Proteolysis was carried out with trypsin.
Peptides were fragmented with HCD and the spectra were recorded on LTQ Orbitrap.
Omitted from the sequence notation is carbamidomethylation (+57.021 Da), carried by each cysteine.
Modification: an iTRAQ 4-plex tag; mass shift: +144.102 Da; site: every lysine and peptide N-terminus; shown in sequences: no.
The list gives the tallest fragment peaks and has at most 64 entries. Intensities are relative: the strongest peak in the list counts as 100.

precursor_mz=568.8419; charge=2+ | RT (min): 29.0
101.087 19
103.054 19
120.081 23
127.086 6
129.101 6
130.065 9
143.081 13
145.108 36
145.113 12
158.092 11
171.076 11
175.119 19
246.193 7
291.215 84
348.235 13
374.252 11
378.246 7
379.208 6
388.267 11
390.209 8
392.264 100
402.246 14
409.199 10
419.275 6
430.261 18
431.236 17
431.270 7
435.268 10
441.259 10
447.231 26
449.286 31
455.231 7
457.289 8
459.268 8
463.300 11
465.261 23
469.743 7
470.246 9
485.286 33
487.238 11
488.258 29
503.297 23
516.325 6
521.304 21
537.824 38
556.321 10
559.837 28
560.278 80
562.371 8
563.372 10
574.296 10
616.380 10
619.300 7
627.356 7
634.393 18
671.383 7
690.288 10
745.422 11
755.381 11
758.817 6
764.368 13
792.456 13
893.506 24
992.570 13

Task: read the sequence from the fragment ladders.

The neutral mass is 1135.669 Da for the 2+ precursor at m/z 568.8419.

y ladder from the C-terminus, baseline water + proton = 19.018:
y1 291.215: +272.197 = K(+144.10)
y2 392.264: +101.049 = T
y3 521.304: +129.040 = E
y4 634.393: +113.089 = L/I
y6 792.456: +158.063 = possibly A + S, or G + T
y7 893.506: +101.050 = T
Step from the final y ion to the whole peptide (MH+): 243.17 = V with the terminal +144.10

With a proton (1.007) as the starting point, the b ladder from the N-terminus reads:
b? 402.246: +401.239 = possibly R + T, after taking off the terminal +144.10
b? 503.297: +101.051 = T
b? 616.380: +113.083 = L/I
b? 745.422: +129.042 = E
From the end of the b ladder to the whole peptide (MH+, less water): 373.24 = possibly K(+144.10) + T

Across the two ladders, b 402.246 to the complement of y 792.456: 57.02 = G

The peptide matched here is VTGTLETK; its mass is calculated as 1135.669 Da. Note that the steps do not separate L from I.

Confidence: 99%
Annotated peaks: 291.215 y1 +K, 392.264 y2 +T, 521.304 y3 +E, 634.393 y4 +L, 792.456 y6 +GT, 893.506 y7 +T, 402.246 b3 +VTG, 503.297 b4 +T, 616.380 b5 +L, 745.422 b6 +E, 485.286 b4-H2O, 374.252 a3, 559.837 precursor-H2O++, 145.108 tag ion